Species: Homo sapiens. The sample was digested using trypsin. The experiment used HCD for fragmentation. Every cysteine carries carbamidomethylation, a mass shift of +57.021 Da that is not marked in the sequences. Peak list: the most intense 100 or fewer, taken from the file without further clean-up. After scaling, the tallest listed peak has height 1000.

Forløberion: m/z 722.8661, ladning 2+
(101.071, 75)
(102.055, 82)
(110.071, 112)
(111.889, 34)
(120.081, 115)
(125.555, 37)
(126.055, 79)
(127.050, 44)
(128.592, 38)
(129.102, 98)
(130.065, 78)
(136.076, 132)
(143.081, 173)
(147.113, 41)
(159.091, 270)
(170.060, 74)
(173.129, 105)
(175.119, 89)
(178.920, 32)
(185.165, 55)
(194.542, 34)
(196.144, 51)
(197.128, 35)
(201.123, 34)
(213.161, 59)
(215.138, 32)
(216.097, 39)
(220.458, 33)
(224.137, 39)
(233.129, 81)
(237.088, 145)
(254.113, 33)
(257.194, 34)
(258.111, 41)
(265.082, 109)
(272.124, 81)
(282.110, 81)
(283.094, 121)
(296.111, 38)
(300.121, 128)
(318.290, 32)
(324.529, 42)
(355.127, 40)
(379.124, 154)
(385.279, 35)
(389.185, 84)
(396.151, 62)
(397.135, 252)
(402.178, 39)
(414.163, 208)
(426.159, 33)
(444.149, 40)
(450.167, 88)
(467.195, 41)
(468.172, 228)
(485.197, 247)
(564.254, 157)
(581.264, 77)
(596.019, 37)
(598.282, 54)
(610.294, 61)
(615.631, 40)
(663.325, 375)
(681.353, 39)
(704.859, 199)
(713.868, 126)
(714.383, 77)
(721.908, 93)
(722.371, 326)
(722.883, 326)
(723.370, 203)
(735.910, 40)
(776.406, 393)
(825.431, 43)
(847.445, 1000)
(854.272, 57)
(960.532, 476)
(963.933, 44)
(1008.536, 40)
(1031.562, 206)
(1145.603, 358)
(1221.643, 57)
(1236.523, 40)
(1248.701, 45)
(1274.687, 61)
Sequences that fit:
1. (ac)-QENALAIVNSGMR, probability 99%
Molecular formula: C59H101N19O21S; Calculated monoisotopic mass: 1443.7140 Da; Precursor mass error: +2.5 ppm; Share of listed intensity explained: 54%; Cleavages seen: 8 of 12; Protein match: Aldehyde oxidase (AOX1, Q06278); Species: Homo sapiens; Neutral mass: 1443.718 Da; Residues whose order the peaks leave open: Q1-E2, N9-M12
Labelled peaks:
  175.119 y1
  564.254 y5
  663.325 y6
  776.406 y7
  847.445 y8
  960.532 y9
  1031.562 y10
  1145.603 y11
  300.121 b2
  414.163 b3
  485.197 b4
  598.282 b5
  282.110 b2-H2O
  283.094 b2-NH3
  396.151 b3-H2O
  397.135 b3-NH3
  467.195 b4-H2O
  468.172 b4-NH3
  581.264 b5-NH3
  143.081 a1
  272.124 a2
  713.868 precursor-H2O++
  185.165 int IV-CO
  213.161 int IV
  101.071 immonium Q
  102.055 immonium E